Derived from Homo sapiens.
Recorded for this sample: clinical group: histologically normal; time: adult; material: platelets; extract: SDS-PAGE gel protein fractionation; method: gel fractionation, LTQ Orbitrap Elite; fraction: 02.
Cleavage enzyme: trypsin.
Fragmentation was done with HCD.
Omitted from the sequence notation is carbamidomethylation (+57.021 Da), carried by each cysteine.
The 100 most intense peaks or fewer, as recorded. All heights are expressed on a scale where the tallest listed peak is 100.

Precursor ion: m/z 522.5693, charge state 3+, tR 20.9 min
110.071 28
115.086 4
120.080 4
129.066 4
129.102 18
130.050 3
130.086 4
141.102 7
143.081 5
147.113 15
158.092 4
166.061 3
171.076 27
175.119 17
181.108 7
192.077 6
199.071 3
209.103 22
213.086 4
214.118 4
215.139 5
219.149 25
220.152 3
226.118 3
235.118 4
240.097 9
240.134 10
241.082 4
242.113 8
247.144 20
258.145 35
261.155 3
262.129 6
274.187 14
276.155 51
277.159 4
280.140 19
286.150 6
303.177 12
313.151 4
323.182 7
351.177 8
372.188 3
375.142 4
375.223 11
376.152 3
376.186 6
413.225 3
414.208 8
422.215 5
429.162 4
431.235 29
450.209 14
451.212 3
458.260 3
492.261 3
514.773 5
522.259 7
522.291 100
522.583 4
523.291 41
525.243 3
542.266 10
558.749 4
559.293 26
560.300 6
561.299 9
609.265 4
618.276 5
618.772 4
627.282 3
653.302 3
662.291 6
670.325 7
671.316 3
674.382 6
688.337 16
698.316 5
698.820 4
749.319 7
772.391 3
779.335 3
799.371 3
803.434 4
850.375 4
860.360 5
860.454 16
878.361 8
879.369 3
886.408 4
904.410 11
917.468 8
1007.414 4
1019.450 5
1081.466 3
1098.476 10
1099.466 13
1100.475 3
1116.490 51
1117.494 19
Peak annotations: 175.119 y1; 303.177 y2; 431.235 y3; 559.293 y4; 688.337 y5; 904.410 y7; 1116.490 y9; 558.749 y9++; 627.282 y10++; 698.316 y12++; 171.076 b2; 242.113 b3; 313.151 b4; 450.209 b5; 662.291 b7; 749.319 b8; 878.361 b9; 1007.414 b10; 158.092 y1-NH3; 286.150 y2-NH3; 413.225 y3-H2O; 414.208 y3-NH3; 542.266 y4-NH3; 670.325 y5-H2O; 671.316 y5-NH3; 799.371 y6-H2O; 886.408 y7-H2O; 1098.476 y9-H2O; 1099.466 y9-NH3; 618.276 y10-H2O++; 860.360 b9-H2O; 143.081 a2; 214.118 a3; 422.215 a5; 181.108 internal AH-CO; 209.103 internal AH; 213.086 internal PD; 235.118 internal HP; 280.140 internal AAH; 351.177 internal AAAH; 429.162 internal PDSE; 110.071 H immonium; 451.212 b5 isotope; 560.300 y4 isotope; 698.820 y12++ isotope; 879.369 b9 isotope; 1100.475 y9-NH3 isotope; 1117.494 y9 isotope
Call: (ac)-GAAAHPDSEEQQQR
Probability correct: 0.99
Not ruled out: nothing close
Mods: acetylation on the N-terminus; Calculated monoisotopic mass: 1564.6866 Da; Precursor mass error: -0.3 ppm; Backbone bonds with an ion: 11 of 13; From protein: Talin-1 (TLN1, Q9Y490); Residues: 876-889; Protein's organism: Homo sapiens; Observed mass: 1564.686 Da; Residues the ladder does not order: G1-A2, P6-D7